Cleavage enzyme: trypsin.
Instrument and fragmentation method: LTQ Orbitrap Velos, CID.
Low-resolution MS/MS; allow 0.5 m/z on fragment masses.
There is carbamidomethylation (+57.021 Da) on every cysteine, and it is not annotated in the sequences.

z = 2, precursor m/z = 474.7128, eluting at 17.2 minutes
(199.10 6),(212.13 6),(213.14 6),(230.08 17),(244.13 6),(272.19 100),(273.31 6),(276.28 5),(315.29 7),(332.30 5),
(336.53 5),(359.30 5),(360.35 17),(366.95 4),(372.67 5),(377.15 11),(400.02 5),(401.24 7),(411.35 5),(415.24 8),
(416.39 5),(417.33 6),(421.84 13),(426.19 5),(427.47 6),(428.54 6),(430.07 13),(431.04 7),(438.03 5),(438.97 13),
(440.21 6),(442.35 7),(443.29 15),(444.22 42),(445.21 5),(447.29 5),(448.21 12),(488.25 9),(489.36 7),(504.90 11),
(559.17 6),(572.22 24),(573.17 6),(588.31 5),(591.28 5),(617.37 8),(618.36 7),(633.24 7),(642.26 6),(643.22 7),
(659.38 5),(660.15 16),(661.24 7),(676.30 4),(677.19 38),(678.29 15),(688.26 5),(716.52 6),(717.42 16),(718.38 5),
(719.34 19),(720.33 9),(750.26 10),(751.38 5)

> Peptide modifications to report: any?
No, nothing to report.

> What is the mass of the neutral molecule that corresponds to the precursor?
The value is 947.411 Da, the product of (m/z − 1.00728) and 2.

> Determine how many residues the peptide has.
The peptide is 8 residues long.

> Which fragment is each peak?
272.19 = y2, 444.22 = y4, 572.22 = y5, 719.34 = y6, 360.35 = y6(2+), 230.08 = b2, 377.15 = b3, 677.19 = b6, 426.19 = y4-H2O, 212.13 = b2-H2O, 488.25 = b4-NH3, 660.15 = b6-NH3, 445.21 = y4 M+1, 573.17 = y5 M+1, 661.24 = b6-NH3 M+1, 678.29 = b6 M+1, 720.33 = y6 M+1

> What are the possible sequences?
DNFQGDPR (high)

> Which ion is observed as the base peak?
For m/z 272.19, the assignment is y2: the last 2 residues (PR), charge 1+.

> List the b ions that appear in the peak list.
b2, b3 and b6.

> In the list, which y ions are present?
y2, y4, y5 and y6.